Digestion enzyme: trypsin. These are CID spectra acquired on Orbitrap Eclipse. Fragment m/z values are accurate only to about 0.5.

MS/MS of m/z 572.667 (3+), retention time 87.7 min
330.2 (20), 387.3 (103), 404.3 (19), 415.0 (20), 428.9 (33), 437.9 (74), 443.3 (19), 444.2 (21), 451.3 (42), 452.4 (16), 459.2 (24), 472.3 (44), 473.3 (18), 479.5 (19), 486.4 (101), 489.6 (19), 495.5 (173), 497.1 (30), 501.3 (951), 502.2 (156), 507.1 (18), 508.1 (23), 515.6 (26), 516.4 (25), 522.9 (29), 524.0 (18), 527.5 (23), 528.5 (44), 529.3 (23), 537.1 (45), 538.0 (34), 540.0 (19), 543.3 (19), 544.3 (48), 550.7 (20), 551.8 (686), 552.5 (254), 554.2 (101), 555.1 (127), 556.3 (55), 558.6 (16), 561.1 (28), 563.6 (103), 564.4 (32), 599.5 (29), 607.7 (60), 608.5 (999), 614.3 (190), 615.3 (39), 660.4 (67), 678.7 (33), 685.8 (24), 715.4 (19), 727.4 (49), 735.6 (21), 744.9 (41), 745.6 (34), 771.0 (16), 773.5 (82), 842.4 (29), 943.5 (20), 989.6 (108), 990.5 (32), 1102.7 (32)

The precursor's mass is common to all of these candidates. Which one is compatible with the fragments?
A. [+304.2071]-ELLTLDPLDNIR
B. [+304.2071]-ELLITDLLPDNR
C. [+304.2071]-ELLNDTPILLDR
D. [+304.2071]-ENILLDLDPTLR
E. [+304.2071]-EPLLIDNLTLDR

B. Totals of matched b and y ions: 5 for A, 12 for B, 4 for C, 3 for D and 1 for E.

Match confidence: 0.99
Annotation: b4(2+) = 387.3 | y8(2+) = 472.3 | b6-H2O(2+) = 486.4 | b6(2+) = 495.5 | y4 = 501.3 | y4 isotope = 502.2 | b7(2+) = 551.8 | b8(2+) = 608.5 | y5 = 614.3 | y5 isotope = 615.3 | b3 = 660.4 | y6 = 727.4 | b4 = 773.5 | y7 = 842.4 | y8 = 943.5 | b6 = 989.6 | b6 isotope = 990.5 | b7 = 1102.7